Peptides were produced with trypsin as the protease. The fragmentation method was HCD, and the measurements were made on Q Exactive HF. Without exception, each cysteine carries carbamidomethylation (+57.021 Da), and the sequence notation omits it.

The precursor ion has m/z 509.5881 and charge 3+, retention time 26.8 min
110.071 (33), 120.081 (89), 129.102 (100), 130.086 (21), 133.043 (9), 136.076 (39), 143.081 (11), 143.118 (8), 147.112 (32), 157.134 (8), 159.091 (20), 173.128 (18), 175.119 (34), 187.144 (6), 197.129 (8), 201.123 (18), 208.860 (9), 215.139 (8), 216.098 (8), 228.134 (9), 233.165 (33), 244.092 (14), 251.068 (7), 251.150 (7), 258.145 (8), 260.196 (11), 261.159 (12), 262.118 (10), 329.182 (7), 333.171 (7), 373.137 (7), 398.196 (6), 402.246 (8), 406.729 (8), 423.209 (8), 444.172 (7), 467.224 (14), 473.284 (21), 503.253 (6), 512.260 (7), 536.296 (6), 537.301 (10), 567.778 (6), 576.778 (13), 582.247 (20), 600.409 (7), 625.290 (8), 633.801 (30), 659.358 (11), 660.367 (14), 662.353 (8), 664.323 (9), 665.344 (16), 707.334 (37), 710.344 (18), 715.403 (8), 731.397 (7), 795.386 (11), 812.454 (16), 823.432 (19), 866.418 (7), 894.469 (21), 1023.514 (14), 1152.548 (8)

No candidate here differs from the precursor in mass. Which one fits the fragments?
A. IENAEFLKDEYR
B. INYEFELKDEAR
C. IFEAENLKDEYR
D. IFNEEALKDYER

IFNEEALKDYER, candidate D.

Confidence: confident, 99%
Peak annotations: {"imm F": 120.081, "imm Y": 136.076, "y1": 175.119, "internal-NE-28": 216.098, "a2": 233.165, "internal-NE": 244.092, "b2": 261.159, "internal-FN": 262.118, "internal-NEE": 373.137, "internal-NEEA": 444.172, "y3": 467.224, "y8-18^2": 503.253, "y8^2": 512.260, "y9-18^2": 567.778, "y9^2": 576.778, "y4": 582.247, "y10-17^2": 625.290, "y10^2": 633.801, "y11^2": 707.334, "y5": 710.344, "y6": 823.432, "y7": 894.469, "y8": 1023.514, "y9": 1152.548}